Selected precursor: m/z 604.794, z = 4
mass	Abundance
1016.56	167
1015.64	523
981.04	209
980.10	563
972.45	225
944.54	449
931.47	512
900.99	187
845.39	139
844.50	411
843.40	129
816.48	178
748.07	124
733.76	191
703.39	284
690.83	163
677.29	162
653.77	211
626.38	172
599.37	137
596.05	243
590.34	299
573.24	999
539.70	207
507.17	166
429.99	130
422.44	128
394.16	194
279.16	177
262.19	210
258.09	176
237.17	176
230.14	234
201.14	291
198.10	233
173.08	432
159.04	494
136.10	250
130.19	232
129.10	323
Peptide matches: {"VTWAASLGDRSENADYQYNKK": "good, 90%"}
Modified residues: none
Backbone bonds with an ion: 8 of 20
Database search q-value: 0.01
Order not fixed by the main ion series: V1-T2, G8-S11, E12-D15, Y16-K21
Annotation: [(573.24, "b11^2"), (980.10, "y17^2"), (1015.64, "y18^2"), (159.04, "imm(W)"), (944.54, "y16^2"), (173.08, "a2"), (844.50, "y14^2"), (129.10, "y1-18"), (201.14, "b2"), (136.10, "imm(Y)"), (653.77, "y17^3"), (900.99, "y15^2"), (258.09, "y2-17"), (843.40, "y6"), (422.44, "y6^2")]

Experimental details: The digestion used trypsin. Spectra from Orbitrap Fusion, fragmentation method HCD. Low-resolution MS/MS; allow 0.5 m/z on fragment masses.